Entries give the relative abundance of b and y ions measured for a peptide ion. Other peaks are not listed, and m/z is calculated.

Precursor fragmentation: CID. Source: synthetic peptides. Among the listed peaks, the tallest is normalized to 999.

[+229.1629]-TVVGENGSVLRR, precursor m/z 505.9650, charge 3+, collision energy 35
175.119	210	y1
222.656	10	y3(2+)
272.190	30	y4(2+)
315.706	30	y5(2+)
331.218	80	b1
344.217	90	y6(2+)
401.238	999	y7(2+)
430.286	220	b2
444.304	140	y3
465.759	60	y8(2+)
494.270	140	y9(2+)
529.355	240	b3
543.373	100	y4
543.804	40	y10(2+)
586.376	170	b4
593.337	150	y11(2+)
630.405	40	y5
671.388	799	b11(2+)
687.426	100	y6
715.419	480	b5
801.469	20	y7
829.462	20	b6
886.483	20	b7
973.515	20	b8
1072.584	10	b9
1185.670	10	y11

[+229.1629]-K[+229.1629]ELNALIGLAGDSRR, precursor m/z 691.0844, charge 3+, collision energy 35
209.630	10	y3(2+)
267.143	60	y4(2+)
294.218	30	b1(2+)
331.220	30	y2
358.739	80	b2(2+)
387.714	90	y7(2+)
415.281	40	b3(2+)
416.225	40	y8(2+)
418.252	200	y3
472.302	250	b4(2+)
507.821	460	b5(2+)
529.309	50	y10(2+)
533.279	20	y4
564.363	729	b6(2+)
587.428	100	b1
590.300	50	y5
620.905	519	b7(2+)
621.849	110	y12(2+)
649.416	639	b8(2+)
661.338	150	y6
705.958	150	b9(2+)
716.471	90	b2
741.476	210	b10(2+)
742.913	80	y14(2+)
769.987	60	b11(2+)
774.422	30	y7
827.501	629	b12(2+)
829.555	60	b3
831.443	70	y8
871.017	60	b13(2+)
943.598	60	b4
944.527	50	y9
949.067	999	b14(2+)
1014.635	40	b5
1057.611	20	y10
1127.719	50	b6
1128.648	40	y11
1240.803	30	b7
1242.691	10	y12
1297.824	30	b8
1653.994	20	b12

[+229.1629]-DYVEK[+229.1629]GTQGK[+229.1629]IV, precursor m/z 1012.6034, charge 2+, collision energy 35
345.197	80	b1
508.260	60	b2
575.829	10	b6(2+)
588.428	20	y3
607.329	70	b3
644.921	100	y8(2+)
645.450	120	y4
709.443	40	y9(2+)
736.371	120	b4
758.977	40	y10(2+)
773.508	40	y5
840.508	999	y11(2+)
874.556	60	y6
897.522	879	b10(2+)
931.577	240	y7
954.064	669	b11(2+)
1093.629	110	b5
1150.651	50	b6
1251.698	30	b7
1288.835	140	y8
1379.757	50	b8
1417.878	80	y9
1436.779	20	b9
1516.946	40	y10
1680.010	80	y11

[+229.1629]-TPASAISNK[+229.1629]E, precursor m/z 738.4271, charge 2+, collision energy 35
331.218	90	b1
499.308	20	b3
505.318	10	y2
573.322	30	y9(2+)
586.340	20	b4
619.361	30	y3
657.377	30	b5
664.901	90	b9(2+)
706.393	999	y4
770.461	20	b6
819.477	20	y5
890.514	20	y6
977.547	20	y7
1145.636	220	y9

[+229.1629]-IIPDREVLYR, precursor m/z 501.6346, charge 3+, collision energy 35
175.119	80	y1
338.182	30	y2
343.254	70	b1
412.763	90	b5(2+)
418.243	999	y6(2+)
451.266	80	y3
456.338	180	b2
475.756	30	y7(2+)
477.285	50	b6(2+)
524.283	30	y8(2+)
526.819	50	b7(2+)
550.335	80	y4
580.825	60	y9(2+)
583.361	160	b8(2+)
664.892	270	b9(2+)
668.418	350	b4
679.377	90	y5

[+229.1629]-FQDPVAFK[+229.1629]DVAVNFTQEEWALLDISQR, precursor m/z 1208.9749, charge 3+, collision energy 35
377.239	30	b1
503.294	180	y4
505.297	70	b2
618.321	80	y5
620.324	480	b3
680.349	10	y11(2+)
696.408	40	b8(2+)
731.405	70	y6
753.922	390	b9(2+)
803.456	50	b10(2+)
816.445	50	b5
838.974	100	b11(2+)
844.489	70	y7
868.436	20	y14(2+)
887.482	130	b6
888.508	260	b12(2+)
915.526	90	y8
945.530	180	b13(2+)
974.992	30	y16(2+)
1010.510	10	y17(2+)
1019.064	130	b14(2+)
1034.551	50	b7
1060.045	50	y18(2+)
1069.588	80	b15(2+)
1101.605	150	y9
1117.558	20	y19(2+)
1133.617	130	b16(2+)
1198.139	30	b17(2+)
1230.648	90	y10
1262.660	200	b18(2+)
1296.187	20	y20(2+)
1355.699	90	b19(2+)
1359.690	80	y11
1369.721	60	y21(2+)
1391.218	40	b20(2+)
1391.809	190	b8
1405.240	60	y22(2+)
1454.774	20	y23(2+)
1487.749	50	y12
1503.300	999	y24(2+)
1504.302	969	b22(2+)
1506.836	40	b9
1560.814	70	y25(2+)
1561.816	340	b23(2+)
1588.797	80	y13
1605.904	40	b10
1618.358	90	b24(2+)
1661.874	20	b25(2+)
1676.941	40	b11
1725.903	40	b26(2+)
1735.865	300	y14
1776.010	50	b12
1849.908	140	y15
1890.053	10	b13
1948.976	40	y16

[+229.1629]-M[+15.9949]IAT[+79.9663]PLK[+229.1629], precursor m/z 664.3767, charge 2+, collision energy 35
376.276	130	y1
377.206	60	b1
476.278	30	y6(2+)
489.360	30	y2
490.290	40	b2
561.327	190	b3
586.413	999	y3
742.341	20	b4
767.427	10	y4
838.464	20	y5
839.394	20	b5
951.548	20	y6
952.478	60	b6

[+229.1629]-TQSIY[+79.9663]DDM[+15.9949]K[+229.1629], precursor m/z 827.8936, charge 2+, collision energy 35
331.218	90	b1
376.276	140	y1
377.186	20	y4(2+)
459.276	849	b2
523.311	579	y2
546.308	90	b3
598.759	10	y7(2+)
638.338	380	y3
659.393	110	b4
753.365	60	y4
902.422	40	b5
996.395	90	y5
1017.449	539	b6
1109.479	70	y6
1132.476	999	b7
1196.511	180	y7
1279.511	60	b8

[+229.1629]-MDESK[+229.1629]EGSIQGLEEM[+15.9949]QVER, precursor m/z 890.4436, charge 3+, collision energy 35
304.162	29	y2
361.211	57	b1
403.230	29	y3
476.238	500	b2
525.289	157	b5(2+)
531.289	114	y4
553.761	29	y9(2+)
589.810	614	b6(2+)
605.280	185	b3
617.790	29	y10(2+)
618.321	214	b7(2+)
661.837	342	b8(2+)
674.332	57	y11(2+)
678.324	243	y5
692.312	57	b4
717.848	43	y12(2+)
718.379	428	b9(2+)
782.408	999	b10(2+)
807.367	257	y6
810.919	585	b11(2+)
867.461	457	b12(2+)
931.982	585	b13(2+)
936.409	143	y7
989.509	100	y15(2+)
996.503	728	b14(2+)
1033.025	200	y16(2+)
1049.493	100	y8
1070.021	185	b15(2+)
1097.547	314	y17(2+)
1106.515	300	y9
1134.050	214	b16(2+)
1155.060	143	y18(2+)
1178.613	114	b6
1183.585	128	b17(2+)
1234.573	200	y10
1235.634	114	b7
1248.106	500	b18(2+)
1322.666	43	b8
1347.657	86	y11
1434.689	71	y12
1435.750	128	b9
1491.711	114	y13
1563.809	14	b10
1620.830	86	b11
1733.914	14	b12